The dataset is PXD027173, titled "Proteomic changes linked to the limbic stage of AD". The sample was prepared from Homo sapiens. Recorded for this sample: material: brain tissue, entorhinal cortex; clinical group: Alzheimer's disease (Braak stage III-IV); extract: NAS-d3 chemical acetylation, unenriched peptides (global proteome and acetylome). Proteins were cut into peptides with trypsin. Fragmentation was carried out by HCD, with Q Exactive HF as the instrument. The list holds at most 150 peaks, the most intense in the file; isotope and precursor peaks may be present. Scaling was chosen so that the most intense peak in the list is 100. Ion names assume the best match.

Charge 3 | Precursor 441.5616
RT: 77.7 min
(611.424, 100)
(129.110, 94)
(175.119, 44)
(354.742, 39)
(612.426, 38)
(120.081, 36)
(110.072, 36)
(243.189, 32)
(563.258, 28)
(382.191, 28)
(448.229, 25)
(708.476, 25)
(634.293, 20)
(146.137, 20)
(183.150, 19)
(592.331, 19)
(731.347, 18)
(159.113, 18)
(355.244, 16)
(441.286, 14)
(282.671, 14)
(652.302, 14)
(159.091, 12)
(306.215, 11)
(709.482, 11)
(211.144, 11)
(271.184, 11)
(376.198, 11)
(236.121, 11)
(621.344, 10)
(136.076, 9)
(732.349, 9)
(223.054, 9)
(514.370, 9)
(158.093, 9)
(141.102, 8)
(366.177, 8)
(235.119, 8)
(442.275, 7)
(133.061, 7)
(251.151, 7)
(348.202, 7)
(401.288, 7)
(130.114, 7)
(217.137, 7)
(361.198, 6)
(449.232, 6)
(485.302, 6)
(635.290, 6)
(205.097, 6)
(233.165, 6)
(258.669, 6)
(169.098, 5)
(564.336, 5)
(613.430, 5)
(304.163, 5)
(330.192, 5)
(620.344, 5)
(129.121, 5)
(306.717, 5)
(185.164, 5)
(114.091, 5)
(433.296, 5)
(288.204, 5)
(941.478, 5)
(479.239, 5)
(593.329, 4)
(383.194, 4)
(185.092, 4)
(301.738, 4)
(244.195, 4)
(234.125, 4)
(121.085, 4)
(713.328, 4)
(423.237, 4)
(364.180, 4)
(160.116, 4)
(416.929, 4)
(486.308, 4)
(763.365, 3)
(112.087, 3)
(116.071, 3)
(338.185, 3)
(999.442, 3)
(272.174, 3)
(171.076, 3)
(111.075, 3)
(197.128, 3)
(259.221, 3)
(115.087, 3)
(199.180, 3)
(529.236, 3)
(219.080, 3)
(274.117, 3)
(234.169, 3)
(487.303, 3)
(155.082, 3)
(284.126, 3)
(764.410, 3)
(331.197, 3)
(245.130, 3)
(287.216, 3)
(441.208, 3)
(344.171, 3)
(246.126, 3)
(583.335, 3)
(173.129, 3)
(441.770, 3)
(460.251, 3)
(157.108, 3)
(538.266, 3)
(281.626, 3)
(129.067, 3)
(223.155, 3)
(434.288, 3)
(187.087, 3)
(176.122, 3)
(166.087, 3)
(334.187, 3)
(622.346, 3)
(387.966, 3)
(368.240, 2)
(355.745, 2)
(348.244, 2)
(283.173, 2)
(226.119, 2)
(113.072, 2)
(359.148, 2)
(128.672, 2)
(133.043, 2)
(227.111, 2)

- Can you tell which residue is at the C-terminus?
  Residue: arginine (R).

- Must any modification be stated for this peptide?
  No.

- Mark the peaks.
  {"175.119": "y1 +R", "361.198": "y2 +W", "448.229": "y3 +S", "563.258": "y4 +D", "634.293": "y5 +A", "731.347": "y6 +P", "366.177": "y6^2", "941.478": "y8 +PI", "245.130": "b2 +MI", "382.191": "b3 +H", "479.239": "b4 +P", "592.331": "b5 +I", "157.108": "y1-18", "158.093": "y1-17", "344.171": "y2-17", "713.328": "y6-18", "364.180": "b3-18", "217.137": "a2", "284.126": "int. PAD", "348.202": "int. IHP", "110.072": "immonium H", "112.087": "immonium R-17", "159.091": "immonium W", "111.075": "immonium H isotope", "176.122": "y1 isotope", "383.194": "b3 isotope", "449.232": "y3 isotope", "593.329": "b5 isotope", "732.349": "y6 isotope"}

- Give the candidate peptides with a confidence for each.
  MIHPIPADSWR, very high, 99%

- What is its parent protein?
  Ephexin-1 (NGEF, Q8N5V2), residues 159 to 169.

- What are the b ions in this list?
  b2, b3, b4 and b5.